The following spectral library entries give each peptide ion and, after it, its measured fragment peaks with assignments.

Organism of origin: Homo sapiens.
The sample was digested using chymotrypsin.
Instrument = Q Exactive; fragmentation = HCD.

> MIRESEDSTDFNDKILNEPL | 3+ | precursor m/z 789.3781
120.081(11) "imm. F"
129.102(11)
132.102(7) "y1"
136.076(6)
159.092(6)
166.086(6)
182.081(5)
183.149(4)
209.092(5)
215.140(7)
227.102(5)
228.133(4)
229.155(100) "y2"
243.134(20)
244.090(4)
263.139(12)
279.170(4)
340.187(5) "y3-H2O"
373.148(5)
475.744(3)
568.775(42)
585.244(3)
611.774(13)
636.309(15)
641.301(3)
641.794(4)
650.306(42)
661.352(3)
692.852(6)
697.347(4)
706.850(11)
732.398(6)
746.351(5) "b6"
780.885(3)
799.392(21)
834.863(3) "b14++"
861.371(9) "b7"
882.381(6)
882.894(5) "b15-NH3++"
883.358(4)
891.402(11) "b15++"
947.944(7) "b16++"
948.426(9)
996.433(6)
1004.970(6) "b17++"
1005.456(6)
1013.556(3)
1041.476(4)
1049.458(6) "b9"
1054.536(3)
1055.537(4)
1060.979(8) "b18-NH3++"
1069.489(10) "b18++"
1136.541(7)
1164.482(21) "b10"
1222.547(18)
1278.632(3)
1299.613(8)
1311.551(7) "b11"
1312.526(4)
1314.684(5)
1425.595(5) "b12"
1540.623(10) "b13"
1557.642(4)
Reliability: 0.99

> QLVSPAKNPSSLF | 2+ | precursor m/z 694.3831
120.081(47) "imm. F"
129.102(51)
136.076(15)
148.060(15)
166.086(38) "y1"
173.128(20) "internal SL-CO"
182.081(10)
185.092(10) "internal SP"
187.107(13) "internal VS"
188.070(14)
196.144(22)
197.128(41)
201.124(30) "internal SL"
214.155(100) "a2"
224.139(33) "b2-H2O"
225.123(10) "b2-NH3"
241.082(13)
242.150(83) "b2"
259.092(24)
260.104(9)
263.139(9)
279.170(25) "y2"
297.193(18) "internal PAK"
323.208(22) "b3-H2O"
324.190(22) "b3-NH3"
341.218(52) "b3"
367.197(9)
384.223(13) "internal SPAK"
392.230(9)
410.241(20) "b4-H2O"
411.226(36) "b4-NH3"
428.247(11) "b4"
476.216(10)
480.760(14) "y9++"
481.247(13)
498.264(18)
537.282(10)
550.285(26) "y5"
579.319(10) "b6-NH3"
597.336(14)
624.318(9)
664.336(23) "y6"
682.355(22)
684.445(17)
685.376(21) "prec-H2O++"
780.380(11)
792.424(13) "y7"
795.433(31)
802.447(9)
803.442(10)
821.454(22) "b8-NH3"
863.457(11) "y8"
882.471(21)
893.451(17)
899.528(12)
911.467(12)
960.514(62) "y9"
981.525(9)
1047.549(52) "y10"
1074.563(13)
1091.579(12) "b11-H2O"
1092.570(13) "b11-NH3"
1109.589(10) "b11"
1146.618(30) "y11"
Reliability: 0.99

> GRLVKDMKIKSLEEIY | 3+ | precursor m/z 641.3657
120.081(13)
129.102(35)
136.076(28) "imm. Y"
150.058(6)
156.077(6)
165.055(28)
166.086(12)
173.128(8) "internal SL-CO"
182.081(70) "y1"
187.144(6)
188.070(5)
194.080(7)
197.128(5)
201.123(6) "internal SL"
205.098(6)
215.139(14) "internal LE-CO"
217.119(5)
217.136(6)
243.134(7) "internal LE"
245.131(7)
251.106(6)
263.141(6)
295.165(17) "y2"
335.207(5) "b6++"
381.151(24)
425.222(8)
426.283(5) "b4"
444.702(6)
464.772(8) "b8++"
485.297(5)
500.297(6)
521.317(7) "b9++"
522.815(5)
528.306(7)
533.978(6)
534.316(8)
537.309(10)
543.312(28)
543.645(33)
554.379(6) "b5"
565.671(7)
566.002(11)
571.674(21)
577.271(18)
581.006(16)
585.241(5)
605.350(7)
669.404(39) "b6"
685.422(10) "b12++"
700.392(5)
749.940(18) "b13++"
750.441(18) "b13++ isotope"
800.457(10)
805.466(12) "b14-H2O++"
805.960(13) "b14-NH3++"
813.473(5)
814.464(100) "b14++"
857.007(7)
871.005(31) "b15++"
906.402(4)
928.538(5) "b8"
959.528(6)
1019.484(9)
1041.627(6) "b9"
Reliability: 0.99

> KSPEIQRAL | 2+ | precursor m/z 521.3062
120.080(1)
129.102(84)
132.102(2) "y1"
136.075(1)
151.086(2)
157.097(2) "internal SP-CO"
171.113(4)
181.097(1)
182.081(1)
185.092(2) "internal SP"
198.123(13) "b2-H2O"
199.108(10) "b2-NH3"
216.134(17) "b2"
227.102(10) "internal PE"
314.134(3) "internal SPE"
340.188(2) "internal PEI"
348.195(2)
357.199(2)
359.239(3) "y3"
404.735(2) "y7-H2O++"
413.742(75) "y7++"
420.238(1) "b7++"
448.252(2) "y8-H2O++"
455.757(1) "b8++"
457.259(5) "y8++"
464.764(2)
487.299(10) "y4"
503.789(1)
512.301(9) "prec-H2O++"
564.569(1)
600.382(24) "y5"
624.347(1) "internal PEIQR"
711.394(2)
713.392(2)
729.424(15) "y6"
809.446(2) "y7-NH3"
826.477(100) "y7"
883.496(1)
895.498(6) "y8-H2O"
913.508(48) "y8"
923.499(4)
Reliability: 0.99

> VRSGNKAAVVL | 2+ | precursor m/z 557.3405
129.102(25)
132.102(3) "y1"
136.076(3)
143.081(3)
143.118(9)
169.134(6)
171.113(9)
171.149(8)
173.128(3)
187.108(33)
197.129(8)
199.144(10)
231.170(22) "y2"
235.119(5)
239.150(11) "b2-NH3"
242.150(8) "internal AAV"
256.177(12) "b2"
258.181(8)
321.687(5) "b6++"
343.209(5) "b3"
348.201(19) "b7-H2O++"
357.205(14) "b7++"
370.244(3) "internal KAAV"
371.222(8)
378.727(13)
384.229(10)
392.724(38) "b8++"
406.740(14)
419.748(19)
428.262(100)
433.254(4) "b9-H2O++"
433.750(14) "b9-NH3++"
442.259(70) "b9++"
456.271(3)
469.282(15)
477.735(4)
477.796(64)
483.287(7)
484.805(3)
491.794(25) "b10++"
498.802(3) "y10-H2O++"
500.271(3)
500.800(7)
514.273(10) "b5"
522.889(5)
523.090(10)
523.293(4)
523.491(4)
531.301(13)
548.348(11)
548.843(11)
628.342(12)
642.368(20) "b6"
659.393(6)
713.405(15) "b7"
727.416(4)
741.442(5)
756.449(6) "a8"
784.443(21) "b8"
812.470(4)
855.517(12) "a9"
856.476(5)
857.446(4)
883.511(28) "b9"
Reliability: 0.99